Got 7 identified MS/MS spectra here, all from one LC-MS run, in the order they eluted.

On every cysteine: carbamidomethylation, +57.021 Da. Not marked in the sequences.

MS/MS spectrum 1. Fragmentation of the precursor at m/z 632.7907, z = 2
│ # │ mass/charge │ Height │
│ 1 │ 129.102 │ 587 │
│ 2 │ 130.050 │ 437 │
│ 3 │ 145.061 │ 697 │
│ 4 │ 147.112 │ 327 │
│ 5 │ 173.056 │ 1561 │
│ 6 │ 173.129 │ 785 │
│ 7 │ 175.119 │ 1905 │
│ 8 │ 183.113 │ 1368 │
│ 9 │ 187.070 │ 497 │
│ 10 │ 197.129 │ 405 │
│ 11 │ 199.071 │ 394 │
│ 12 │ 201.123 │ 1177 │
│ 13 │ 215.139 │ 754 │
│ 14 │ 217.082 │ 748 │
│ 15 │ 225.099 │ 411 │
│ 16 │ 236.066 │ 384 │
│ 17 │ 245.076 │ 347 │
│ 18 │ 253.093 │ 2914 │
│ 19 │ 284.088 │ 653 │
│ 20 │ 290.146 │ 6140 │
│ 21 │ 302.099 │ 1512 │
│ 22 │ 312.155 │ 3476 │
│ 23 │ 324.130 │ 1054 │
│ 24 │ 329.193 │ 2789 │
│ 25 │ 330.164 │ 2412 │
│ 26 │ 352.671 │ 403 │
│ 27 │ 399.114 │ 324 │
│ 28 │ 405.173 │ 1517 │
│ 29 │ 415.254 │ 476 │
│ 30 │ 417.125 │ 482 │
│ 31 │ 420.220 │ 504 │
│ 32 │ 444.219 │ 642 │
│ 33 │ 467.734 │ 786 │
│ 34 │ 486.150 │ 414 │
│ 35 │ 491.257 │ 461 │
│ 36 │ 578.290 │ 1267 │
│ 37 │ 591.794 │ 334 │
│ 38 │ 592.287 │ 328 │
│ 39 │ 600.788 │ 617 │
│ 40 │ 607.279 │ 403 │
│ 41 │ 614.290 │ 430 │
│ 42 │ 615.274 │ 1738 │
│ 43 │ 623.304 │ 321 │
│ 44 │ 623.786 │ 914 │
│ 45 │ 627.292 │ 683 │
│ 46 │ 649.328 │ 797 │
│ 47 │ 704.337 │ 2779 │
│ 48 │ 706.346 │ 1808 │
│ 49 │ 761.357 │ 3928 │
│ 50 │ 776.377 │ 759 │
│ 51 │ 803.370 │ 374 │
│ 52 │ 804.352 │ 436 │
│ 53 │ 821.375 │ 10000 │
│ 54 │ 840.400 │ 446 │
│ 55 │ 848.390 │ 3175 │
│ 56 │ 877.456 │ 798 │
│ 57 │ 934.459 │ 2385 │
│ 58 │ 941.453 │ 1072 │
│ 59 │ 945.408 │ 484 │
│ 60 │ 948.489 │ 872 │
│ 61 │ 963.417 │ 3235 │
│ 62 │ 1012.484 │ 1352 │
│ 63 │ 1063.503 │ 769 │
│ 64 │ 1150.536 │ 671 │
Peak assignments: y1 +R (175.12), y5 (627.29), y7 +NV (840.40), y8 +T (941.45), y9 +A (1012.48), b2 +DH (253.09), b3 +A (324.13), y8-CH4SO (877.46), y9-CH4SO (948.49), a2 (225.10), precursor-CH4SO²⁺ (600.79), precursor-H2O²⁺ (623.79)
Likeliest peptide: DHATNVGTM(ox)FR, fairly confident, 90%
Precursor error: +0.2 ppm
Intensity explained: 16%
Looks chimeric with: DGEDSGPYDGPR (2+, m/z 632.76): b2 (173.06), b3 (302.10), y3 (329.19), b4 (417.13), y4 (444.22), y6 (704.34), y7 (761.36), y8 (848.39), y9 (963.42)

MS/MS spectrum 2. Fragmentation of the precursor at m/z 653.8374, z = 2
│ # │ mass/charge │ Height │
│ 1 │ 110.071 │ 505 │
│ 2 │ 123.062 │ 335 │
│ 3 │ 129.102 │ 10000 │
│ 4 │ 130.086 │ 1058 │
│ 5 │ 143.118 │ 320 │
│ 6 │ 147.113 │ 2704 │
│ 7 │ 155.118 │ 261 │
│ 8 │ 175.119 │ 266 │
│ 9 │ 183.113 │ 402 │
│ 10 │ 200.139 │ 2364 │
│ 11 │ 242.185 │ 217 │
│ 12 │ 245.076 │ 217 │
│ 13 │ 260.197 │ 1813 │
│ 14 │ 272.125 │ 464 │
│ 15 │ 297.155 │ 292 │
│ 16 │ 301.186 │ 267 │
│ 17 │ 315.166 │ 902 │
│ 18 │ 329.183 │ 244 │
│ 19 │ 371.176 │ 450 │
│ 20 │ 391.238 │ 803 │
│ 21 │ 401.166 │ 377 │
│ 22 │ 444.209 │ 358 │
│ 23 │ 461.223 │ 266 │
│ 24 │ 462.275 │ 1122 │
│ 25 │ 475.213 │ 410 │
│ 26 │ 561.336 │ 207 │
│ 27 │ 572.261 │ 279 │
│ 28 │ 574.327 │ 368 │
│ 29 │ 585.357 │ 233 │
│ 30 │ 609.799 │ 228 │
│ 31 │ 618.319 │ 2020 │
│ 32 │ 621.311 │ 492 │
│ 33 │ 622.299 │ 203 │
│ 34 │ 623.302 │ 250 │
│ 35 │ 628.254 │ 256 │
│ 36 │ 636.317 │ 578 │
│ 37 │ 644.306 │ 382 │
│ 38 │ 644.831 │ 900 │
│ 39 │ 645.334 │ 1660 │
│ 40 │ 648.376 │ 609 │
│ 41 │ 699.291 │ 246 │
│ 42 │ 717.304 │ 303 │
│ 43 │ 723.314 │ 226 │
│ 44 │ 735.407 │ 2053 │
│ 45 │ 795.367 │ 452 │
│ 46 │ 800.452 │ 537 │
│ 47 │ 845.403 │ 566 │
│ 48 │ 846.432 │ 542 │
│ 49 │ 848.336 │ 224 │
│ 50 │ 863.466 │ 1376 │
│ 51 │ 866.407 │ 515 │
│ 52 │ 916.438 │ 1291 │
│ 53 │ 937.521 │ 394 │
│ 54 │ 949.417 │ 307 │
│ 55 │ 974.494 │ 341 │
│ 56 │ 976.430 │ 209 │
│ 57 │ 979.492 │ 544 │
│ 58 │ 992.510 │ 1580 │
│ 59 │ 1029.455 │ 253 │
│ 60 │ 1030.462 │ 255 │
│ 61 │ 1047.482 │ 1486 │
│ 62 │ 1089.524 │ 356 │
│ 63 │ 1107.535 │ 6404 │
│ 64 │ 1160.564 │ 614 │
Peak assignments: y1 +K (147.11), y2 +L (260.20), y3 +M (391.24), y4 +A (462.28), y6 +SV (648.38), y7 +S (735.41), y8 +Q (863.47), y9 +E (992.51), y10 +D (1107.54), y11²⁺ +K (618.32), b2 +AK (200.14), b3 +D (315.17), b4 +E (444.21), b8 (845.40), b9 +A (916.44), b10 +M (1047.48), b11 +L (1160.56), y1-H2O (129.10), y1-NH3 (130.09), y2-H2O (242.19), y8-NH3 (846.43), y9-H2O (974.49), y10-H2O (1089.52), b2-NH3 (183.11), b3-H2O (297.16), precursor-H2O²⁺ (644.83), int. DE (245.08)
Likeliest peptide: AKDEQSSVAMLK, confident, 99%
Precursor error: +0.3 ppm
Intensity explained: 75%
Looks chimeric with: GTGIIAGM(ox)TSAQGK (2+, m/z 654.34): b4 (329.18), y8 (795.37), y9 (866.41), y10 (979.49)

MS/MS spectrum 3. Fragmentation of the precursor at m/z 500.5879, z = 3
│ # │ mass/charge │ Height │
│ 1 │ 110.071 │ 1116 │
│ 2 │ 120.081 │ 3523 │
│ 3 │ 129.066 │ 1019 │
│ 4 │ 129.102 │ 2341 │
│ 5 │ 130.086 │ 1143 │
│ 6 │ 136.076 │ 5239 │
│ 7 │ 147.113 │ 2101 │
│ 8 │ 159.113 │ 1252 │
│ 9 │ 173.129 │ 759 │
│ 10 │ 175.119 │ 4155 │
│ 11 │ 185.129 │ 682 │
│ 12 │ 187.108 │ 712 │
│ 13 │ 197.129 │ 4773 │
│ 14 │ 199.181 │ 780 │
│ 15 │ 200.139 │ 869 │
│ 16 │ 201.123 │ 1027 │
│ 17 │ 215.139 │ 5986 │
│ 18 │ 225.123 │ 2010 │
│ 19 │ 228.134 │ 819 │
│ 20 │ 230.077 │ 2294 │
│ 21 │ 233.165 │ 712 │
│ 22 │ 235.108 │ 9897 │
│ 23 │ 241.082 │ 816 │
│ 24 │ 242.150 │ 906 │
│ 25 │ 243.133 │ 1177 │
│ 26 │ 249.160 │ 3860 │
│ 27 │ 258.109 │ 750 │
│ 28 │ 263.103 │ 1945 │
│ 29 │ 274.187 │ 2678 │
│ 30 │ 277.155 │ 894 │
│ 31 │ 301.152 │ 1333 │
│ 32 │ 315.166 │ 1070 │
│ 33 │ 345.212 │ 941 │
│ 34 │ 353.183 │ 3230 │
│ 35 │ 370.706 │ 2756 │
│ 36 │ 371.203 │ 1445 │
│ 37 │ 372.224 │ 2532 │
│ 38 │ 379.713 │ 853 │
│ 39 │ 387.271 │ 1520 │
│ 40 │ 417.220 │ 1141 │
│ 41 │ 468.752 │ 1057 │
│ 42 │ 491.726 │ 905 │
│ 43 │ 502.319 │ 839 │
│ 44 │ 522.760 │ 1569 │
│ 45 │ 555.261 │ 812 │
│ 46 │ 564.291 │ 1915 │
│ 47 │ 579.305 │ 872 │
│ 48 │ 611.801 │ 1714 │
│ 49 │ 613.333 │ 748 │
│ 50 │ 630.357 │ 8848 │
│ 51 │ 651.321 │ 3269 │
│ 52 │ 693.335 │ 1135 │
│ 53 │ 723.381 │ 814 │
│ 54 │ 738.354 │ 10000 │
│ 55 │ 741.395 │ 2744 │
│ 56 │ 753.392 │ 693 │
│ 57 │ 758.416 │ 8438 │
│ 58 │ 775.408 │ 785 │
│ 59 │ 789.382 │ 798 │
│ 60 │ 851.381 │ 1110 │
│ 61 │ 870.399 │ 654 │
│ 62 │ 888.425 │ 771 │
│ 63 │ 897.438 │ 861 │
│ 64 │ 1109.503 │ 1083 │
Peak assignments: y1 +K (147.11), y6 (753.39), y8 +GS (897.44), y9²⁺ +F (522.76), y10²⁺ +L (579.31), b2 +DN (230.08), y1-H2O (129.10), y1-NH3 (130.09), y3-H2O (372.22), y3-NH3²⁺ (187.11), a3 (315.17), H immonium (110.07), F immonium (120.08)
Likeliest peptide: DNILFGSPHEDKK, fairly confident, 90%
Precursor error: +0.2 ppm
Intensity explained: 15%
Looks chimeric with: DFSSFQNR (2+, m/z 500.73): y1 (175.12), b2 (263.10), y3 (417.22), y4 (564.29), y5 (651.32), y6 (738.35)

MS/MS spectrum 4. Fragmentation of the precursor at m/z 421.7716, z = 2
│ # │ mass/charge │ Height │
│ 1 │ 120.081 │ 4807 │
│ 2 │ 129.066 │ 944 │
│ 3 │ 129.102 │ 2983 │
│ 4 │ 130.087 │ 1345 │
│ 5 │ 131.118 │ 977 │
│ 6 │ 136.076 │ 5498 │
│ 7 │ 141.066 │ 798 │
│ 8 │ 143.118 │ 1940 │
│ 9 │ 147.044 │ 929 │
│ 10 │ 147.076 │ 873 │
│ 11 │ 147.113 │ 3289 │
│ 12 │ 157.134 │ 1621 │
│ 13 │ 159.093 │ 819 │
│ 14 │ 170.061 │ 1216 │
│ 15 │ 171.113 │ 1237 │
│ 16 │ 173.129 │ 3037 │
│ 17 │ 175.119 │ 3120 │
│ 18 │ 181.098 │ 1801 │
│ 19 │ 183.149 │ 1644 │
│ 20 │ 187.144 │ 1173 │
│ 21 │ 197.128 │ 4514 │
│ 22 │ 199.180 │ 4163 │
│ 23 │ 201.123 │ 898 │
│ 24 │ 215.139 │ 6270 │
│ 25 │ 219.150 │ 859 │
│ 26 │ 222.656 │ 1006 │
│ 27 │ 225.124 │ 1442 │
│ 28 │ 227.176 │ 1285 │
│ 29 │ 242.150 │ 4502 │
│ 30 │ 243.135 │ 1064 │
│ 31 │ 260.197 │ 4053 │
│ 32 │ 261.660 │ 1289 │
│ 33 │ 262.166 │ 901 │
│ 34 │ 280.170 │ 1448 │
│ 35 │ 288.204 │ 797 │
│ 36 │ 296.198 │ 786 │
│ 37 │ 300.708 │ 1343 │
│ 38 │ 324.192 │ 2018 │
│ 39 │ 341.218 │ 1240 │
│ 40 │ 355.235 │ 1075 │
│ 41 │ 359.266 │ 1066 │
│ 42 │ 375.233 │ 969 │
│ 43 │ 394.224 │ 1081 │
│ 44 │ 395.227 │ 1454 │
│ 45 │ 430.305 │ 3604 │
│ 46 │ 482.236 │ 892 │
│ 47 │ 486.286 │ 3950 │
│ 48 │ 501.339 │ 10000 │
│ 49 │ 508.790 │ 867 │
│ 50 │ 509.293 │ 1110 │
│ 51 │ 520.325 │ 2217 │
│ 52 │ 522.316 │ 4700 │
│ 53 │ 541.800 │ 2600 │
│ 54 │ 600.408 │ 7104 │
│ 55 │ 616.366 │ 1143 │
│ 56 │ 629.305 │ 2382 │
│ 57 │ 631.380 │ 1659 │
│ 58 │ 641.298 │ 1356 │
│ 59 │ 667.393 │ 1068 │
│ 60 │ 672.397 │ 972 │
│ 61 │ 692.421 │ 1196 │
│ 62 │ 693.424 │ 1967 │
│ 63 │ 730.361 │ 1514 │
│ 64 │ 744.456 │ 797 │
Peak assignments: y1 +K (147.11), y2 +I (260.20), y3 +V (359.27), y4 +A (430.31), y5 +A (501.34), y6 +D (616.37), b2 +LL (227.18), y1-H2O (129.10), y1-NH3 (130.09), b3-H2O (324.19), b4-H2O (395.23), a2 (199.18), int. AAV (242.15), int. AAVI (355.24)
Likeliest peptide: LLDAAVIK, confident, 99%
Precursor error: +1.6 ppm
Intensity explained: 31%

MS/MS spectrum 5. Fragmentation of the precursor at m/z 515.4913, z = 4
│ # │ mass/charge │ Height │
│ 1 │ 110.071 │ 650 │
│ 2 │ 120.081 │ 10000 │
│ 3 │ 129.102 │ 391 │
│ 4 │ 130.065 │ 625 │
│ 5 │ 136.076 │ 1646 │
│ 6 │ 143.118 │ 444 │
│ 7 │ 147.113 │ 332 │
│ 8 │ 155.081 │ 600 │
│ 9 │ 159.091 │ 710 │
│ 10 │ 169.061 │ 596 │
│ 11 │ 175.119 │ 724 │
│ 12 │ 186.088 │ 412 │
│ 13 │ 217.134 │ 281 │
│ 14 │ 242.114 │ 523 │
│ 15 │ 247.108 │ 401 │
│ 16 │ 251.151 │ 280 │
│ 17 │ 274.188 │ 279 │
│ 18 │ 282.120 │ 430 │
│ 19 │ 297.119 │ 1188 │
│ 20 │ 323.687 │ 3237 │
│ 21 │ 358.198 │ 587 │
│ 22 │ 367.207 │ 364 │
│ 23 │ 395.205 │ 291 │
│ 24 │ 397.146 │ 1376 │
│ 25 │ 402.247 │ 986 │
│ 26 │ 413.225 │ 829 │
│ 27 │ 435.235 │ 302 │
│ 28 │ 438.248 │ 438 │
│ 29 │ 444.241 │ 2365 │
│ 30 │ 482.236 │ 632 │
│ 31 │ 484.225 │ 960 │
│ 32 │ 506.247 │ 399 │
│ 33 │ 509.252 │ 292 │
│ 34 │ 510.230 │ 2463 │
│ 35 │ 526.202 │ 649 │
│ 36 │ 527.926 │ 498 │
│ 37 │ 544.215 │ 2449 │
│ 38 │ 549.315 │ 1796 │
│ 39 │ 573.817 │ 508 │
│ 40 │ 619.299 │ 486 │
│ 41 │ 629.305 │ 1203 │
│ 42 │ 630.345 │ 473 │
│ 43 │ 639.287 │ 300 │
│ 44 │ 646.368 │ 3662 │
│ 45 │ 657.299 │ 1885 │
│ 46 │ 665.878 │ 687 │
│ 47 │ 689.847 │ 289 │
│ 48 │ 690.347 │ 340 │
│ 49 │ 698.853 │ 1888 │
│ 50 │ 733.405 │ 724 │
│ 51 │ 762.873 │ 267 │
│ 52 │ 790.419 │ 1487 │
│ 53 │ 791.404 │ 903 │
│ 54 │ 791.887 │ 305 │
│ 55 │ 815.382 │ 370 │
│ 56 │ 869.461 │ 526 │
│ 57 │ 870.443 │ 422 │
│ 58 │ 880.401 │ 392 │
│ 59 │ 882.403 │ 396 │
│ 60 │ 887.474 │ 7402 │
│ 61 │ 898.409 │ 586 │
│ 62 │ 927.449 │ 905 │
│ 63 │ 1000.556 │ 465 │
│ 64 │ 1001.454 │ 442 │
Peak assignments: y1 +R (175.12), y3 +TH (413.23), y6 +DWT (815.38), y7 +W (1001.45), y9²⁺ +HV (619.30), y12²⁺ +SSL (762.87), y13³⁺ +G (527.93), b2-H2O (169.06), b3-H2O (297.12), H immonium (110.07), Y immonium (136.08), W immonium (159.09)
Likeliest peptide: EGQYGSSLHVWDWTTHR, fairly confident, 90%
Precursor error: +0.8 ppm
Intensity explained: 12%

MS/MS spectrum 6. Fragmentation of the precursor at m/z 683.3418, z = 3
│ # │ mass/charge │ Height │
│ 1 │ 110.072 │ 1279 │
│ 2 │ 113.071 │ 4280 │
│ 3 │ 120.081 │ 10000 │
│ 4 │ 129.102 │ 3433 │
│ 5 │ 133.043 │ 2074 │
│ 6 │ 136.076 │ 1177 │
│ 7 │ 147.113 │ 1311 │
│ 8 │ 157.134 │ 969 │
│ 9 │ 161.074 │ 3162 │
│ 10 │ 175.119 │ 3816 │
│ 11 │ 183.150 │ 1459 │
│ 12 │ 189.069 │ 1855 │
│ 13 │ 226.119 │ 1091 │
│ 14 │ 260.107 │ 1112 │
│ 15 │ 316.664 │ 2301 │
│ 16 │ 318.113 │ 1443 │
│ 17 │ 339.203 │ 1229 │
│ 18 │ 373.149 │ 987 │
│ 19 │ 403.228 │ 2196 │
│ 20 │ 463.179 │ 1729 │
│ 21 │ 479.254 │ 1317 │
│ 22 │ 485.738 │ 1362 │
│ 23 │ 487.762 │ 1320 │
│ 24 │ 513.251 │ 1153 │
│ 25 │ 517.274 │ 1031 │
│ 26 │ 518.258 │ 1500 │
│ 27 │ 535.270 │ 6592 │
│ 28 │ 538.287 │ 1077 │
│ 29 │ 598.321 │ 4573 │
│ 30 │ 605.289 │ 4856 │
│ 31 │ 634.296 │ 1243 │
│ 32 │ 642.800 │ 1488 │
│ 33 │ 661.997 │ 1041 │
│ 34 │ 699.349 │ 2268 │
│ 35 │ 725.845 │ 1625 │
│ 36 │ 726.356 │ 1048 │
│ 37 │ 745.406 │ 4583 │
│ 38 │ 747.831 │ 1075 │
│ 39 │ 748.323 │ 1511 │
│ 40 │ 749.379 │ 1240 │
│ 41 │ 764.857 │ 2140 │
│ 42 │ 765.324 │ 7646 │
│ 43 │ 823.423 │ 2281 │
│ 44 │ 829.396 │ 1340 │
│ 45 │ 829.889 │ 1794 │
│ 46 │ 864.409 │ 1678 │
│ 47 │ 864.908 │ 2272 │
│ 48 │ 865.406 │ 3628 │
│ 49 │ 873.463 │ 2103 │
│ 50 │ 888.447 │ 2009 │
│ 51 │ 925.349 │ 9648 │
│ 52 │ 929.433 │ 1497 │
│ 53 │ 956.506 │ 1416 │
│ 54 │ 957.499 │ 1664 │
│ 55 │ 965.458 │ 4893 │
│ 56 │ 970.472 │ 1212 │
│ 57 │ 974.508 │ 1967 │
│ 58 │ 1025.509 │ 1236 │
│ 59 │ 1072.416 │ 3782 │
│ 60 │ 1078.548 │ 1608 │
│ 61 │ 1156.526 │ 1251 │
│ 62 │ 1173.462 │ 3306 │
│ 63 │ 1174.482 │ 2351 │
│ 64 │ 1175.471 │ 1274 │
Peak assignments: y1 +K (147.11), y6 (749.38), y7 +D (864.41), y8 +T (965.46), y9 +I (1078.55), y12²⁺ +PQM(ox) (725.85), b6 (598.32), b8 +PQ (823.42), b9 +M(ox) (970.47), b9²⁺ (485.74), y1-H2O (129.10), b2-H2O (226.12), C(cam) immonium (133.04)
Likeliest peptide: KDGPSLPQM(ox)ITDCLTEVK, fairly confident, 90%
Precursor error: +3.4 ppm
Intensity explained: 19%

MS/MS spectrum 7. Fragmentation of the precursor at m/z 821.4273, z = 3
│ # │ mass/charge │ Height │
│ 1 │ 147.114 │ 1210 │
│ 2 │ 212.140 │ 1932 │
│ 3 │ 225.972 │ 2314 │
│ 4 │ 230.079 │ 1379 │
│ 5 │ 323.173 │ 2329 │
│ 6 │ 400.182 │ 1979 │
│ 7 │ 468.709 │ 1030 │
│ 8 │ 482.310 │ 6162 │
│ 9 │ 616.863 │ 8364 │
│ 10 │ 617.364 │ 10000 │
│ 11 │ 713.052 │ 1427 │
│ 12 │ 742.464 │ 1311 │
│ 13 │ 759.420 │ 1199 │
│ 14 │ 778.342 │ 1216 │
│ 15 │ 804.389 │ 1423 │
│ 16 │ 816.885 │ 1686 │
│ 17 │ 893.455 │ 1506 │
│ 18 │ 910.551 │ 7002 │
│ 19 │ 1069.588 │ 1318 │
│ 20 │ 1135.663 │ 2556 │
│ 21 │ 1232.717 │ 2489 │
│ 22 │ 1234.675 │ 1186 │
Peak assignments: y4 (482.31), y6 +FI (742.46), y8 +PA (910.55), y10 +PQ (1135.66), y11 +P (1232.72), y11²⁺ (616.86), b2 +DN (230.08), b4 +LG (400.18), int. PPQ (323.17), y11²⁺ 13C (617.36)
Likeliest peptide: DNLGISVDNQSSPPQPAFIPPLR, fairly confident, 90%
Precursor error: -0.0 ppm
Intensity explained: 71%

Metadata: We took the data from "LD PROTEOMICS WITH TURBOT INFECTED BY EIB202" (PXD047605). Taxonomy: Scophthalmus maximus. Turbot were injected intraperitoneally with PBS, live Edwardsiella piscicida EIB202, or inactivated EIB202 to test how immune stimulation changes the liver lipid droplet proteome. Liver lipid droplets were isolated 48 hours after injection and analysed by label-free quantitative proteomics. Recorded for this sample: material: liver lipid droplets; time: 48 hours post-injection; treatment: PBS injection (control). Digestion: trypsin. Mass spectrometer: Q Exactive HF. Fragmentation method: HCD.